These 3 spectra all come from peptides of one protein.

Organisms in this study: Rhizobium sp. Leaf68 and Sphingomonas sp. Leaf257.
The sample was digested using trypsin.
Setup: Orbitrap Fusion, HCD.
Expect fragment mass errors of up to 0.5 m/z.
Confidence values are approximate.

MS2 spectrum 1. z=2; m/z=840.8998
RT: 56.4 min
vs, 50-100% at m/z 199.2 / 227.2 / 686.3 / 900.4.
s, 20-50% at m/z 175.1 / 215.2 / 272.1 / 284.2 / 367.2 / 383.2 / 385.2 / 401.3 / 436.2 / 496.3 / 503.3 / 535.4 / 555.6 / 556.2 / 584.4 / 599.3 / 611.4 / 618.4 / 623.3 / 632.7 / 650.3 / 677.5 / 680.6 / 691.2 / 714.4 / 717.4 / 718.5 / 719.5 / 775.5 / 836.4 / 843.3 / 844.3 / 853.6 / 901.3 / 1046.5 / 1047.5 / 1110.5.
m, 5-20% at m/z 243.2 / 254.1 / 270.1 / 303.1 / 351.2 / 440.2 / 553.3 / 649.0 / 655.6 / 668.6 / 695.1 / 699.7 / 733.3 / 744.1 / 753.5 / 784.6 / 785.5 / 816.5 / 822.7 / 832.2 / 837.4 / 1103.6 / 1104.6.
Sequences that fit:
1. ILGTEGPLGEDYNM[+15.9949]R (confidence 0.99)
Peak labels: y1 at 175.1, a2 at 199.2, b2 at 227.2, b3 at 284.2, b4-H2O at 367.2, b4 at 385.2, y3 at 436.2, b5-H2O at 496.3, b6-H2O at 553.3, y9++ at 556.2, y10++ at 584.4, y4 at 599.3, y11++ at 649.0, b7-H2O at 650.3, y5 at 714.4, a8 at 753.5, y14++ at 784.6, prec-H2O++ at 832.2, y6 at 843.3, y7 at 900.4, y7 M+1 at 901.3, y9 at 1110.5

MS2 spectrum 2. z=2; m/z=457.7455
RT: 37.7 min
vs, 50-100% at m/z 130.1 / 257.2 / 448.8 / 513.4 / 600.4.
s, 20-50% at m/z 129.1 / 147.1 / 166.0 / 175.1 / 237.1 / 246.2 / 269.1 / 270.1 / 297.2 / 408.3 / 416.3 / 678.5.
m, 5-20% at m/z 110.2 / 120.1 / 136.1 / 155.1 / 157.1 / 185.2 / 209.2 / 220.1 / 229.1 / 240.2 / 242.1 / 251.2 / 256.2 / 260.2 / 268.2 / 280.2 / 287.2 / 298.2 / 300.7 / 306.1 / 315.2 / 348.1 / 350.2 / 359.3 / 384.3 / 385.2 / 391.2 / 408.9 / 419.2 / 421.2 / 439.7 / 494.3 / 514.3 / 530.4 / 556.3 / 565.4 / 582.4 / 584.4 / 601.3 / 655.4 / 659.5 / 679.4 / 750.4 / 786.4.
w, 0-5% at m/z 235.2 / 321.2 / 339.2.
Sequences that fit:
1. QWSPGIAR (confidence 0.99)
Peak labels: y1-H2O at 157.1, y1 at 175.1, y2-NH3 at 229.1, y2 at 246.2, y5++ at 257.2, a2 at 287.2, b2-H2O at 297.2, y6++ at 300.7, b2 at 315.2, y3 at 359.3, b3-H2O at 384.3, y4 at 416.3, prec-H2O++ at 448.8, y5 at 513.4, y5 M+1 at 514.3, b5 at 556.3, y6-H2O at 582.4, y6 at 600.4, y6 M+1 at 601.3, y7 at 786.4

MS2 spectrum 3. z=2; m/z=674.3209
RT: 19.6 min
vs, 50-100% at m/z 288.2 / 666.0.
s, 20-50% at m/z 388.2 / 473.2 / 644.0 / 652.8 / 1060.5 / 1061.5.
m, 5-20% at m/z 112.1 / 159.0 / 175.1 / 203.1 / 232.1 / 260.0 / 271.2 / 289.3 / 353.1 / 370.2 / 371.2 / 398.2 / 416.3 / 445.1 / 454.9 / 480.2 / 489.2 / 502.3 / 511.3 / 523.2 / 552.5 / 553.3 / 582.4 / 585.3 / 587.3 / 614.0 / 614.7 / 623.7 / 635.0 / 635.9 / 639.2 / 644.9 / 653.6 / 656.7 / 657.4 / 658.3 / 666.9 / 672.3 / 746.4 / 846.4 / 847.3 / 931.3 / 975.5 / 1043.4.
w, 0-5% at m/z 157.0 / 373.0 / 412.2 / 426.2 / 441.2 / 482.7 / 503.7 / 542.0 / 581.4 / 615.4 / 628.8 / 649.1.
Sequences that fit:
1. RSEETC[+57.0215]PAELR (confidence 0.99)
Peak labels: y1 at 175.1, y2-NH3 at 271.2, y2 at 288.2, b4 at 502.3, y5 or b5-H2O at 585.3, b6-NH3 at 746.4, y7 at 846.4, b8 at 931.3, y8 at 975.5, b9-NH3 at 1043.4, b9 at 1060.5

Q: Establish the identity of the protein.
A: Fructose-1,6-bisphosphatase class 1 (fbp, A0ABU5LPM6, Sphingomonas sanguinis).

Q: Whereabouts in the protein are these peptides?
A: RSEETCPAELR (19-29), QWSPGIAR (220-227), ILGTEGPLGEDYNMR (233-247).

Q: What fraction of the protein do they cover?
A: Coverage: 34 of 339 residues, 10%.